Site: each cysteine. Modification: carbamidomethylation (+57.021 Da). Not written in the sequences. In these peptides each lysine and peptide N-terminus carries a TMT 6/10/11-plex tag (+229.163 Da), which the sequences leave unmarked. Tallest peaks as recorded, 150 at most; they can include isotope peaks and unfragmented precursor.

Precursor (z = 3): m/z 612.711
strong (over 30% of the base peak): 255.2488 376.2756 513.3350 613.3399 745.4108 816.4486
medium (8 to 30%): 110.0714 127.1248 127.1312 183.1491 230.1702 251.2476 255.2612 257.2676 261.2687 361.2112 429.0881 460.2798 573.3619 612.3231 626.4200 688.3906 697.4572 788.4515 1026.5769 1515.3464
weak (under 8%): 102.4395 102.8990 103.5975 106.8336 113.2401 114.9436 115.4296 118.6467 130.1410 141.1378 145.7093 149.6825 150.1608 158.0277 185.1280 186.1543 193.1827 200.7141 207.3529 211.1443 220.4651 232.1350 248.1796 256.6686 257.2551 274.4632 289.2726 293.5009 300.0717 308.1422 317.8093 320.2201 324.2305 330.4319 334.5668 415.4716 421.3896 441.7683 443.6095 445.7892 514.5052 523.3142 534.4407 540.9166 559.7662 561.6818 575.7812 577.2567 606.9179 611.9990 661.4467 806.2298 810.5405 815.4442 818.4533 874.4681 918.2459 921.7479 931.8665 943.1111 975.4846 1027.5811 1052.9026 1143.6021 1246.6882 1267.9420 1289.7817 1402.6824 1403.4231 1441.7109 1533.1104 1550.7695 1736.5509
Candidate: MVLDGAPLIAIHK
Reliability: almost certain, 99%
Modifications: only the fixed ones | Molecular formula: C79[13C]8H148N18[15N]2O20S | Theoretical neutral mass: 1835.1109 Da | Backbone bonds with an ion: 11 of 12 | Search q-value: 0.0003 | Organism: Cyprinodon variegatus | Residues the ladder does not order: P7-L8
Peak annotations: 110.0714 immonium H | 127.1248 tag reporter | 127.1312 tag reporter | 130.1410 tag reporter | 183.1491 internal PL-CO | 185.1280 internal IA | 211.1443 internal PL | 230.1702 tag ion | 324.2305 internal PLI | 361.2112 b(1) | 376.2756 y(1) | 460.2798 b(2) | 513.3350 y(2) | 573.3619 b(3) | 626.4200 y(3) | 688.3906 b(4) | 697.4572 y(4) | 745.4108 b(5) | 788.4515 a(6) | 810.5405 y(5) | 816.4486 b(6) | 1026.5769 b(8) | 1027.5811 b(8) M+1

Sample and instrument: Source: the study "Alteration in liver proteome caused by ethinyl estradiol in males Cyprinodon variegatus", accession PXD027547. Sample origin: Cyprinodon variegatus. Sample details: run type: fraction series; material: liver; sex: male; TMT mix: 5 ethinyl estradiol 100 ng/L pools and 5 solvent control (DMSO) pools; time: 7 days exposure. The proteins had been digested by trypsin. Recorded on LTQ Orbitrap Elite.